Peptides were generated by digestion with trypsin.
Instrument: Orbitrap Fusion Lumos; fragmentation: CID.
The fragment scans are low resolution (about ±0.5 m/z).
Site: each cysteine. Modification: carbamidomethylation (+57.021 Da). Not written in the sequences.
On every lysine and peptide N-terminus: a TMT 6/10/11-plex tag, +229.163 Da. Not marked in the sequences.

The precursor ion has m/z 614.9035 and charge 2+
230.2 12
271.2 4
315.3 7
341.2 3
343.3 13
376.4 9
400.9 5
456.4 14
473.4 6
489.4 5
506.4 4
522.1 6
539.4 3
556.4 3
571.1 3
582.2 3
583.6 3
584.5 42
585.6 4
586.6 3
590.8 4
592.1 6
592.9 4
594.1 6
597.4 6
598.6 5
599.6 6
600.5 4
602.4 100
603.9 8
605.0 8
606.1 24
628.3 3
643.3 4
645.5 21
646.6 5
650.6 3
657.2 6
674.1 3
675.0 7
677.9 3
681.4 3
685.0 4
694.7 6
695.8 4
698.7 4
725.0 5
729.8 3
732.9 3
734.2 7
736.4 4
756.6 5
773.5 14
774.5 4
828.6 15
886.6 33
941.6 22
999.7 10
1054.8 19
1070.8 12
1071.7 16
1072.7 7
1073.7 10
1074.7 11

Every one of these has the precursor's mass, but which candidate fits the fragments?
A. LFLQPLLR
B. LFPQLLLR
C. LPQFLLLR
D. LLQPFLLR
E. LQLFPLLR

D
How many b and y ions does each candidate match? 7 for A, 6 for B, 6 for C, 11 for D and 8 for E.

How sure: 0.99
Ions assigned:
645.5,y(5)
773.5,y(6)
886.6,y(7)
343.3,b(1)
456.4,b(2)
584.5,b(3)
681.4,b(4)
828.6,b(5)
941.6,b(6)
1054.8,b(7)
271.2,y(2)-NH3
756.6,y(6)-NH3
315.3,a(1)
556.4,a(3)
606.1,parent-H2O++
585.6,b(3) 13C
646.6,y(5) 13C
774.5,y(6) 13C